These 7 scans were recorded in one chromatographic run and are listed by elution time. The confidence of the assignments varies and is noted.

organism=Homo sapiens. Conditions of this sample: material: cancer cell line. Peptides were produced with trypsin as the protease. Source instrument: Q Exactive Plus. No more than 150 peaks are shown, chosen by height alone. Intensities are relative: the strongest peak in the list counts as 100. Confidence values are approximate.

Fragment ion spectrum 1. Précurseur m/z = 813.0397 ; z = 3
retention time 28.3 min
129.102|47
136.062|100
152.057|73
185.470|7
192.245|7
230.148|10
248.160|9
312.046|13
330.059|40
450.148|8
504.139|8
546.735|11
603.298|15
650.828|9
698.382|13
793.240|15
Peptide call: TKPTQAAGPSS[Phospho]PQKPPT[Phospho]PEETK (long shot); else TKPTQAAGPS[Phospho]S[Phospho]PQKPPTPEETK (long shot); else TKPTQAAGPS[Phospho]SPQKPPT[Phospho]PEETK (long shot)
The peaks do not settle the modification site.
Labelled peaks (best match):
129.10: y1-H2O
603.30: y5
698.38: b7
230.15: b2
248.16: y2

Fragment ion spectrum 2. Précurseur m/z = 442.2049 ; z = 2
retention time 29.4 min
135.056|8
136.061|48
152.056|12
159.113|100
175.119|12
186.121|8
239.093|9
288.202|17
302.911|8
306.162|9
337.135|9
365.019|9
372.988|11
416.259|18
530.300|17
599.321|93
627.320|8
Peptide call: SVS[Phospho]NGALR (very likely); else S[Phospho]VSNGALR (long shot)
The peaks do not settle the modification site.
Modifications: phosphorylation on S3; Error: -0.9 ppm
Labelled peaks (best match):
159.11: a2
599.32: y6-H3PO4
416.26: y4
288.20: y2
530.30: y5
175.12: y1

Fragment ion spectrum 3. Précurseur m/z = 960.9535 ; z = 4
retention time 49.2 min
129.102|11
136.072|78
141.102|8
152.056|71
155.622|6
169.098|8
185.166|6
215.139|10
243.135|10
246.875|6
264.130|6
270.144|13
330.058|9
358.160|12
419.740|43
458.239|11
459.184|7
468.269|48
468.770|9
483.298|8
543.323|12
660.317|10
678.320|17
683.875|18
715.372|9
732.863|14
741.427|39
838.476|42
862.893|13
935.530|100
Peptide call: LEDVS[Phospho]KPPAYAYPATPSSHPTSPPPAS[Phospho]PPPTPGITR (long shot); else LEDVSKPPAYAYPAT[Phospho]PSSHPTSPPPAS[Phospho]PPPTPGITR (long shot); else LEDVSKPPAYAYPATPSSHPTS[Phospho]PPPAS[Phospho]PPPTPGITR (long shot); else LEDVSKPPAY[Phospho]AYPATPSSHPTSPPPAS[Phospho]PPPTPGITR (long shot)
The peaks do not settle the modification site.
Labelled peaks (best match):
935.53: y9
468.27: y9^2
419.74: y8^2
838.48: y8
741.43: y7
683.88: y14-H3PO4^2
732.86: y14^2
270.14: internal PAT
543.32: y5
358.16: b3
243.14: b2
215.14: a2
468.77: y9^2+i
169.10: internal PA
141.10: internal PA-CO

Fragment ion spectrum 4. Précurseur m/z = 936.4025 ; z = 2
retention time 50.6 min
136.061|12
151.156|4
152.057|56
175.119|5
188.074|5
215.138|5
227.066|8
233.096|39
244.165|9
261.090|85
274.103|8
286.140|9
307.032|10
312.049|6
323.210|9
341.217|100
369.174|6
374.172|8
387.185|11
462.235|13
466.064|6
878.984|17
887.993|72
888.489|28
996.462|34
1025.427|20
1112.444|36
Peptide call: MEIGDTLSTAEESS[Phospho]PPK (likely); else MEIGDTLSTAEES[Phospho]SPPK (long shot)
The peaks do not settle the modification site.
Labelled peaks (best match):
341.22: y3
261.09: b2
233.10: a2
1112.44: y10
1025.43: y9
387.19: internal IGDT
286.14: internal IGD
244.17: y2
374.17: b3
274.10: internal GDT
215.14: internal TL

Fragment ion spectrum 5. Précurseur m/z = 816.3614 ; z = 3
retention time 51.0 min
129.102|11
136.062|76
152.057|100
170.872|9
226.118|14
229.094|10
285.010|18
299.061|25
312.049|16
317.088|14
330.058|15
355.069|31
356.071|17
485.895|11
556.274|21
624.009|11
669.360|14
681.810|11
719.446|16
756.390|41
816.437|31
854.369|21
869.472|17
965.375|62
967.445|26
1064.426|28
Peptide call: KEC[Carbamidomethyl]SEAMEVETSVISIDS[Phospho]PQK (very likely)
Modifications: carbamidomethylation on C3 and phosphorylation on S18; Error: -0.9 ppm
Labelled peaks:
965.38: b8
756.39: y7-H3PO4
1064.43: b9
967.45: y8
556.27: y5-H3PO4
854.37: y7
869.47: y8-H3PO4
669.36: y6-H3PO4
129.10: y1-H2O

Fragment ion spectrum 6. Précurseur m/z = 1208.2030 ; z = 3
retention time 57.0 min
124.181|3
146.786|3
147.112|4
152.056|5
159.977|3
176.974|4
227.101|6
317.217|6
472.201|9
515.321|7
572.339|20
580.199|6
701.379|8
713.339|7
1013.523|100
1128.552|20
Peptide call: EVDPSTGELQSLQM[Oxidation]PESEGPS[Phospho]SLDPSQEGPTGLK (long shot); else EVDPSTGELQSLQM[Oxidation]PES[Phospho]EGPSSLDPSQEGPTGLK (long shot); else EVDPSTGELQSLQM[Oxidation]PESEGPSS[Phospho]LDPSQEGPTGLK (long shot); else EVDPS[Phospho]TGELQSLQM[Oxidation]PESEGPSSLDPSQEGPTGLK (long shot)
The peaks do not settle the modification site.
Labelled peaks (best match):
1013.52: y10
1128.55: y11
572.34: y6
472.20: internal PSTGE
701.38: y7
515.32: y5
580.20: internal PS[Phospho]SLD
227.10: internal PE
317.22: y3
147.11: y1

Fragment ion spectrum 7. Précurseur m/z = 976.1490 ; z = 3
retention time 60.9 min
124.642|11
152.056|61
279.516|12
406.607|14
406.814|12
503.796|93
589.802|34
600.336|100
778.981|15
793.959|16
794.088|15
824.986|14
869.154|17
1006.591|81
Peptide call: S[Phospho]PEEPSTPGTVVSSPSISTPPIVPDIQK (long shot); else SPEEPSTPGTVVSS[Phospho]PSISTPPIVPDIQK (long shot); else SPEEPST[Phospho]PGTVVSSPSISTPPIVPDIQK (long shot)
The peaks do not settle the modification site.
Labelled peaks (best match):
600.34: y5
503.80: y9^2
1006.59: y9